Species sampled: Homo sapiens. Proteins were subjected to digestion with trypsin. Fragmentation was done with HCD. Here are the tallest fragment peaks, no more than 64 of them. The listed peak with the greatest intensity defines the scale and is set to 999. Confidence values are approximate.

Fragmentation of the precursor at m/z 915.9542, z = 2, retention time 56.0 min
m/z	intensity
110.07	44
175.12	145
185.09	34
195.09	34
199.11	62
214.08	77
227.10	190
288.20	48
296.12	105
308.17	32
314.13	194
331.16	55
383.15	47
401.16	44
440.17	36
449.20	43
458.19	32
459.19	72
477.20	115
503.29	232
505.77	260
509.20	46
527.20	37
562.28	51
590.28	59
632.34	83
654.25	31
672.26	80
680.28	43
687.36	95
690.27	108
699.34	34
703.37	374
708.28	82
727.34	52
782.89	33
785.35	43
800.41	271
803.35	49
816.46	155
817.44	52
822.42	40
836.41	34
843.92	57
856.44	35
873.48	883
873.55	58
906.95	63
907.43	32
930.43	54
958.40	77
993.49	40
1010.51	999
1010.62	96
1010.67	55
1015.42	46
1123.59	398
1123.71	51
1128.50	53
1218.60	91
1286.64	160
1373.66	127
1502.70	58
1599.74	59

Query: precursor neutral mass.
Neutral mass = 2 × (m/z − 1.00728) = 1829.894 Da.

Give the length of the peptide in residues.
Number of residues: 17.

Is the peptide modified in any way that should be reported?
Modifications to report: none.

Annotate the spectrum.
175.12 -> y(1) +R | 288.20 -> y(2) +L | 503.29 -> y(4) +SQ | 632.34 -> y(5) +E | 703.37 -> y(6) +A | 816.46 -> y(7) +I | 873.48 -> y(8) +G | 505.77 -> y(9)^2+ +H | 687.36 -> y(12)^2+ +SYI | 800.41 -> y(14)^2+ +PE | 843.92 -> y(15)^2+ +S | 458.19 -> b(5) | 708.28 -> b(7) +SY | 214.08 -> b(3)-18 | 440.17 -> b(5)-18 | 527.20 -> b(6)-18 | 690.27 -> b(7)-18 | 803.35 -> b(8)-18 | 680.28 -> a(7) | 906.95 -> precursor-18^2+ | 907.43 -> precursor-17^2+ | 185.09 -> internal SP | 195.09 -> internal HG | 199.11 -> internal PE-28 | 227.10 -> internal PE | 296.12 -> internal SPE-18 | 308.17 -> internal IHG | 314.13 -> internal SPE | 401.16 -> internal SSPE | 477.20 -> internal PESY | 590.28 -> internal PESYI | 727.34 -> internal PESYIH | 110.07 -> immonium H

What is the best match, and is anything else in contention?
GSSPESYIHGIAESQLR
Chance of being right: 99%
Next best: none found

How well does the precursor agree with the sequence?
The deviation from the calculated m/z of 915.9527 is +1.7 ppm.

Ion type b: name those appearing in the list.
b5 and b7.

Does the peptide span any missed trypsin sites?
Zero.